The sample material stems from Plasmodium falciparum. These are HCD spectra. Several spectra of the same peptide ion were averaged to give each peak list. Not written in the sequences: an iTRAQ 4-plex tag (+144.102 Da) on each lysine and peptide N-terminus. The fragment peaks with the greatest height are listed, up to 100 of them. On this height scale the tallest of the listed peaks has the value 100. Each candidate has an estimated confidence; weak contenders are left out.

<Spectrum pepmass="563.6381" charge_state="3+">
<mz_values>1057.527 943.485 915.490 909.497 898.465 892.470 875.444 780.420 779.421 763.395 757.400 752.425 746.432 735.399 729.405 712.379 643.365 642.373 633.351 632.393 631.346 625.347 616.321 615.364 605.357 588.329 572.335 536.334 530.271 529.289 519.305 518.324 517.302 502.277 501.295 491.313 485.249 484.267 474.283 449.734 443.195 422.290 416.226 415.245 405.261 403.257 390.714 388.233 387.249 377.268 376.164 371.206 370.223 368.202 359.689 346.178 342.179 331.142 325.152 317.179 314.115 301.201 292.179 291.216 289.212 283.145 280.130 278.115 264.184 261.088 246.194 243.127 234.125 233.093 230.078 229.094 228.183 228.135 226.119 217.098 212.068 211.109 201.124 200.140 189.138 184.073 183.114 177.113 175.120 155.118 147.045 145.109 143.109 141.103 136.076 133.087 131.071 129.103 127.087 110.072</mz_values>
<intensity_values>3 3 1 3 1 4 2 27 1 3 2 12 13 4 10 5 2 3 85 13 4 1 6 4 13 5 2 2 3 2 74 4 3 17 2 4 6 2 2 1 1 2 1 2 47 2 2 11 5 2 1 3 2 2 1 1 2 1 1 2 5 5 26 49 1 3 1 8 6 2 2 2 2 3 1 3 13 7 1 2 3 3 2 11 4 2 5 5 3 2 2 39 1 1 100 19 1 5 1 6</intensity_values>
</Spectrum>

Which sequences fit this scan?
{"FLNNFYNLNNK": "secure, 99%"}

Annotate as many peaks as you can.
136.076: immonium Y, 633.351: b4, 519.305: b3, 291.216: y1, 405.261: b2, 145.109: intact tag, 780.420: b5, 292.179: b1, 502.277: b3-NH3, 632.393: y4, 746.432: y5, 605.357: a4, 752.425: a5, 200.140: internal LN-CO, 388.233: y2-NH3, 729.405: y5-NH3, 278.115: internal YN, 228.135: internal LN, 264.184: a1, 616.321: b4-NH3, 387.249: b2-H2O, 491.313: a3, 892.470: y6-NH3, 615.364: y4-NH3, 909.497: y6, 943.485: b6, 229.094: internal NN, 1057.527: b7, 763.395: b5-NH3, 377.268: a2, 501.295: b3-H2O, 342.179: internal LNN, 915.490: a6, 376.164: internal NNF

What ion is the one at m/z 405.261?
For m/z 405.261, the assignment is b2: the first 2 residues (FL), charge 1+.

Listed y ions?
y1, y4, y5 and y6.